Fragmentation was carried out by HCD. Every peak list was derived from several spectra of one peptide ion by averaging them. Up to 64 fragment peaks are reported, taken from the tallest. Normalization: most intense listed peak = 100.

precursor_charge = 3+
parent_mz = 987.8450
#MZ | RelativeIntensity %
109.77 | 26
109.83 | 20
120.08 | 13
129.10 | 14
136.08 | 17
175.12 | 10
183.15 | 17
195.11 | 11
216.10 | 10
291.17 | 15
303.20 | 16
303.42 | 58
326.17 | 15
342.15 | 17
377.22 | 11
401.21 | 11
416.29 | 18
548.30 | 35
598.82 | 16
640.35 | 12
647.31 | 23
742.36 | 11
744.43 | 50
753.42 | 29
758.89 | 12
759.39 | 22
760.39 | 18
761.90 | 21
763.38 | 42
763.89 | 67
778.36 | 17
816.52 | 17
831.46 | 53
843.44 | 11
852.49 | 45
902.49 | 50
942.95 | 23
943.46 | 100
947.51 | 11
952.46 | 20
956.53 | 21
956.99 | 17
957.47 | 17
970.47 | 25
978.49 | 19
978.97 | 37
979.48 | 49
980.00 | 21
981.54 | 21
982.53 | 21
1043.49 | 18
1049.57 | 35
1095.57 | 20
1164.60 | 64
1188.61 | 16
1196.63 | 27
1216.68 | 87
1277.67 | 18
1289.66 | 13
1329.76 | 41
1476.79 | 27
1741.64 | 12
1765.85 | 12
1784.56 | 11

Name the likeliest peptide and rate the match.
* PARDTVLVENTPIDYLDFASPVSGLGSK	very high, 99%

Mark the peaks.
1164.60 (y12) | 831.46 (y9) | 744.43 (y8) | 902.49 (y10) | 852.49 (b8) | 1049.57 (y11) | 548.30 (y6) | 753.42 (b7) | 1196.63 (b11) | 981.54 (b9) | 982.53 (b9 M+1) | 1095.57 (b10) | 1277.67 (y13) | 136.08 (immonium Y) | 956.99 (b17++) | 598.82 (b11++) | 326.17 (int PID) | 291.17 (y3) | 129.10 (y1-H2O) | 120.08 (immonium F) | 640.35 (b6) | 377.22 (b7++)